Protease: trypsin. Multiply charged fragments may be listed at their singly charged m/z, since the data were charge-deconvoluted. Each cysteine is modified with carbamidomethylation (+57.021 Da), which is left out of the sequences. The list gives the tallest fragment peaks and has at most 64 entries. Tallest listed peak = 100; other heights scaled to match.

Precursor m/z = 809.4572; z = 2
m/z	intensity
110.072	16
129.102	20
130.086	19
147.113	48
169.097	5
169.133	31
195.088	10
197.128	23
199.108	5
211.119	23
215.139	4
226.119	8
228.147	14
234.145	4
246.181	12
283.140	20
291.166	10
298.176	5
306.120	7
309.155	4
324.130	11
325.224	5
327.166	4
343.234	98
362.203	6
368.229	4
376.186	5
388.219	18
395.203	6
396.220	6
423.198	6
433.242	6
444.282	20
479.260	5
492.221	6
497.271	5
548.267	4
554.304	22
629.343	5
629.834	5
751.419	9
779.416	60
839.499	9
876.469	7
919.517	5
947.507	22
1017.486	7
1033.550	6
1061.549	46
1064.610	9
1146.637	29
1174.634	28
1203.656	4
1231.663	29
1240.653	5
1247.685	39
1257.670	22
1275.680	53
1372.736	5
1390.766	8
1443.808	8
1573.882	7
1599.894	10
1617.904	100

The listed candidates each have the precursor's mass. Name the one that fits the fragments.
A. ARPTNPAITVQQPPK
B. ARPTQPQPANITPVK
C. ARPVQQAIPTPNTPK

Answer B: ARPTQPQPANITPVK. Number of matched b and y ions: 3 for A, 16 for B and 4 for C.

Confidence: 0.99
Assigned peaks: 129.102 y1-H2O, 130.086 y1-NH3, 147.113 y1, 169.097 internal PA, 169.133 internal PV-CO, 197.128 internal PV, 199.108 internal PT, 211.119 b2-NH3, 215.139 internal IT, 226.119 internal QP, 228.147 b2, 246.181 y2, 283.140 internal PAN, 298.176 internal TPV, 309.155 internal PTQ-H2O, 325.224 y3-H2O, 327.166 internal PTQ, 343.234 y3, 444.282 y4, 497.271 internal PANIT, 554.304 b5, 629.343 b12-H2O++, 629.834 b12-NH3++, 751.419 a7, 779.416 b7, 839.499 y8, 876.469 b8, 919.517 a9, 947.507 b9, 1033.550 a10, 1061.549 b10, 1064.610 y10, 1146.637 a11, 1174.634 b11, 1247.685 a12, 1257.670 b12-H2O, 1275.680 b12, 1372.736 b13, 1390.766 y13, 1617.904 precursor